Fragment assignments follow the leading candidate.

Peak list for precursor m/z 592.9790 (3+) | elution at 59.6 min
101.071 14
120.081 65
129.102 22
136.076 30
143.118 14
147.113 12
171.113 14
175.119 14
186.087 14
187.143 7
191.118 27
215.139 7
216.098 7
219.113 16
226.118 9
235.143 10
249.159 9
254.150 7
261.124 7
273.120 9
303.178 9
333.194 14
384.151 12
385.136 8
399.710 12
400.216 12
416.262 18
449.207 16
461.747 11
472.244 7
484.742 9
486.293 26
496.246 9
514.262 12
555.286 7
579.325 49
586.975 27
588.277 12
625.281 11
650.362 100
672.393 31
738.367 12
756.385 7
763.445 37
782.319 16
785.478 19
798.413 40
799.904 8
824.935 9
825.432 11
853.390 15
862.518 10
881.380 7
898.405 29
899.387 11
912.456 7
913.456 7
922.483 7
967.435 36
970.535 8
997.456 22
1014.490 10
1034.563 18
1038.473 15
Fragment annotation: 175.119 y1 +R, 303.178 y2 +Q, 416.262 y3 +I, 579.325 y4 +Y, 650.362 y5 +A, 763.445 y6 +I, 862.518 y7 +V, 1034.563 y9 +GD, 824.935 y15^2+, 186.087 b2 +QG, 1014.490 b10, 384.151 b4-H2O, 385.136 b4-NH3, 449.207 b9-H2O^2+, 997.456 b10-NH3, 555.286 b11-H2O^2+, 101.071 a1, 273.120 a3, 586.975 precursor-H2O^3+, 400.216 int KGDV, 136.076 immonium Y, 825.432 y15^2+ 13C
Suggested sequence: QGDTVNKGDVIAYIQR (firm, 99%)
Modified residues: none; Elemental formula: C76H125N23O26; Calculated mass: 1775.9166 Da; Precursor mass error: -0.8 ppm; Matched intensity: 42%; Bond coverage: 10 of 15; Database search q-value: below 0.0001
Apparently also in the isolation window: FANDLEDYAK [z=2] - 147.113 y1, 219.113 b2, 625.281 y5, 738.367 y6, 853.390 y7, 967.435 y8, 1038.473 y9

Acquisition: Enzyme: trypsin. Peptides were fragmented with HCD and the spectra were recorded on Orbitrap Exploris 480.